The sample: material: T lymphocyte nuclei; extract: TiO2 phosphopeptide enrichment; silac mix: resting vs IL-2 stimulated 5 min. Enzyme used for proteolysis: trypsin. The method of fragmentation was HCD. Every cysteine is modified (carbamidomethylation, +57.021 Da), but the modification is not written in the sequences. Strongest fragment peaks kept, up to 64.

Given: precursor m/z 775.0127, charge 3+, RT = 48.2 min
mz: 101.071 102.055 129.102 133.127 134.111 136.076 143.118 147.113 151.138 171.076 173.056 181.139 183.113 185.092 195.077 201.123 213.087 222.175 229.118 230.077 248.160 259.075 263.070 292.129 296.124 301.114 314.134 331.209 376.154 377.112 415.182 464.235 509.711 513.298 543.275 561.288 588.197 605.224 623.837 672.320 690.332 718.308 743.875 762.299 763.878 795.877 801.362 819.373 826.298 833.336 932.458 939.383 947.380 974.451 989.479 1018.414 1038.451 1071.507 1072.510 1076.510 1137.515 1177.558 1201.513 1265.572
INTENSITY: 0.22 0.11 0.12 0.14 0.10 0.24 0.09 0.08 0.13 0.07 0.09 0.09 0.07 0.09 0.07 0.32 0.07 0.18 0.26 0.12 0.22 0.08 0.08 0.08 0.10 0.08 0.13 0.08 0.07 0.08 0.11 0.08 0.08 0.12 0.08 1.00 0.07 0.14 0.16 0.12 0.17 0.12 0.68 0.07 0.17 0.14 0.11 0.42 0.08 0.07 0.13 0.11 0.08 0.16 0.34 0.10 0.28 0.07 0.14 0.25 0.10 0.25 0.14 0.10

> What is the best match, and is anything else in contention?
VEM(ox)DNLDNAQTSGIEEPSETK [99%]

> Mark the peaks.
101.071: imm. Q; 102.055: imm. E; 129.102: y1-18; 147.113: y1; 185.092: internal PS; 201.123: a2; 229.118: b2; 230.077: internal DN; 248.160: y2; 263.070: internal M(ox)D; 296.124: internal EPS-18; 301.114: internal DNA; 314.134: internal EPS; 376.154: b3; 377.112: internal M(ox)DN; 415.182: internal PSET; 464.235: y4; 543.275: y5-18; 561.288: y5; 588.197: b5-17; 605.224: b5; 672.320: y6-18; 690.332: y6; 718.308: b6; 801.362: y7-18; 819.373: y7; 833.336: b7; 932.458: y8; 947.380: b8; 974.451: y18^2; 989.479: y9; 1018.414: b9; 1076.510: y10; 1177.558: y11

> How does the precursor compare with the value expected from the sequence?
theoretical_mz=775.0129; error=-0.3 ppm.

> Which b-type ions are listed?
b2, b3, b5, b6, b7, b8 and b9.

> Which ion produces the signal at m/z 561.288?
Peak m/z 561.288 -> y5: the last 5 residues (PSETK), charge 1+.